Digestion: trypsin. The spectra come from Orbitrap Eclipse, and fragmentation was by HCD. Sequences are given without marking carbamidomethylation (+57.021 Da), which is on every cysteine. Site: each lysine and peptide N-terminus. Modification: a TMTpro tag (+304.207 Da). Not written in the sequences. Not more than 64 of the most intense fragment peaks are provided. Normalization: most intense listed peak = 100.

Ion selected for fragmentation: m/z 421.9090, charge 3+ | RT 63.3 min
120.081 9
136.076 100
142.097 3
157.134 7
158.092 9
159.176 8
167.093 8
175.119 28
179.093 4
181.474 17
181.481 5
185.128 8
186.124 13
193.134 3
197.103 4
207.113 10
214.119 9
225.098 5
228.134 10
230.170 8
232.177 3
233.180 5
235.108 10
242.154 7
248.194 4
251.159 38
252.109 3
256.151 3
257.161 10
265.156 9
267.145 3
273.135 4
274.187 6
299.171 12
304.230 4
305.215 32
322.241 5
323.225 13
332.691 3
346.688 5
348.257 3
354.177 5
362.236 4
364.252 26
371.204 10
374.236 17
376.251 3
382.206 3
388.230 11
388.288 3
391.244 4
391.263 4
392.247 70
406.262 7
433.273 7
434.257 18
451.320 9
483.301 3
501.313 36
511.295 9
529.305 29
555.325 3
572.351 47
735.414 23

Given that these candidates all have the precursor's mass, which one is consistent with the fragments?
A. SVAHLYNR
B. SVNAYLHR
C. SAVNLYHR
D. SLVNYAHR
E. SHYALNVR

SHYALNVR, choice E. Match counts for b and y ions: 2 for A, 2 for B, 2 for C, 2 for D and 12 for E.

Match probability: 99%
Peak labels: Y immonium at 136.076, internal AL-28 at 157.134, y1-17 at 158.092, y1 at 175.119, internal AL at 185.128, internal NV-28 at 186.124, internal YA-28 at 207.113, internal NV at 214.119, internal LN at 228.134, internal YA at 235.108, y4^2 at 251.159, b2-18^2 at 256.151, y2-17 at 257.161, b2^2 at 265.156, y2 at 274.187, internal ALN at 299.171, cleaved tag at 305.215, b3^2 at 346.688, a1 at 364.252, y3-17 at 371.204, b4^2 at 382.206, y3 at 388.230, b1 at 392.247, y4-18 at 483.301, y4 at 501.313, b2-18 at 511.295, b2 at 529.305, y5-17 at 555.325, y5 at 572.351, y6 at 735.414